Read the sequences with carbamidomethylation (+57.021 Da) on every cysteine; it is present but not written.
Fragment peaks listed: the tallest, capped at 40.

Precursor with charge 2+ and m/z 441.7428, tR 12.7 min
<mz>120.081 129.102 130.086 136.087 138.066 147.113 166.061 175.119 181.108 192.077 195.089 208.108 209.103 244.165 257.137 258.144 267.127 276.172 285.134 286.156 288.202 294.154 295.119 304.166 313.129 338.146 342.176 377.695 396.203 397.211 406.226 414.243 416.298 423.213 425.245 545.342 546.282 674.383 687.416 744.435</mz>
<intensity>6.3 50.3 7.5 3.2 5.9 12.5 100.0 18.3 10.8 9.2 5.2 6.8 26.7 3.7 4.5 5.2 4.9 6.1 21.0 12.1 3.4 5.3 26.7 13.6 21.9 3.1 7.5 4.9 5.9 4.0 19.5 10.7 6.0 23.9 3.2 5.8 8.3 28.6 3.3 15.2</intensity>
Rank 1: AHEEIRK (99%)
Modified residues: none | Monoisotopic mass: 881.4719 Da | Error: -1.0 ppm | Backbone bonds with an ion: 5 of 6 | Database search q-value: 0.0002 | Protein: Zn-dependent protease-like protein (Ferpe_1908, H9UEL4) | Species: Fervidobacterium pennivorans | Order not shown by the fragments: I5-R6
Ion assignments:
m/z 129.102: y1-H2O
m/z 674.383: y5
m/z 209.103: b2
m/z 406.226: y6^2+
m/z 147.113: y1
m/z 181.108: a2
m/z 130.086: y1-NH3
m/z 416.298: y3
m/z 545.342: y4
m/z 338.146: b3

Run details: The sample analysed here came from Fervidobacterium pennivorans DSM 9078. The proteins underwent trypsin digestion. MS used: Orbitrap Exploris 480.